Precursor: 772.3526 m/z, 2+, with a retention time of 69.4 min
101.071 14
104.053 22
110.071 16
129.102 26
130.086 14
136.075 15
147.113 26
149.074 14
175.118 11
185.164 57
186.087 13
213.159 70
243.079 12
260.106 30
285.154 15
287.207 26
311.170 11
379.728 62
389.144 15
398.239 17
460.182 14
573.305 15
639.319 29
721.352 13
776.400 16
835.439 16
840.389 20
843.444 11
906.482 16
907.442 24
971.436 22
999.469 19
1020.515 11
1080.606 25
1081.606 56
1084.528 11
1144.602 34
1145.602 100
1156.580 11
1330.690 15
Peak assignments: 147.113 (y1 +K); 840.389 (y7); 971.436 (y8 +M); 1084.528 (y9 +L); 260.106 (b2 +MQ); 389.144 (b3 +E); 460.182 (b4 +A); 129.102 (y1-H2O); 130.086 (y1-NH3); 776.400 (y7-CH4SO); 907.442 (y8-CH4SO); 1020.515 (y9-CH4SO); 243.079 (b2-NH3); 101.071 (immonium Q); 104.053 (immonium M)
Likeliest peptide: MQEALMSLM(ox)QM(ox)AK (confidence 90%)
Calculated monoisotopic mass: 1542.6914 Da
Precursor mass error: -0.5 ppm
Backbone bonds with an ion: 6 of 12
Source protein: Acetyl-coenzyme A carboxylase carboxyl transferase subunit beta (accD, Q9KTA3)

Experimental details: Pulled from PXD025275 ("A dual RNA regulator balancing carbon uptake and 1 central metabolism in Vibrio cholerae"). Taxon: Vibrio cholerae O1 biovar El Tor str. N16961. Conditions of this sample: material: cell lysate immunoprecipitate; genotype: wild type with empty vector control; treatment: anti-FLAG pull-down; medium: LB; time: mid-log phase. Enzyme used for proteolysis: trypsin. Spectra from Q Exactive Plus, fragmentation method HCD.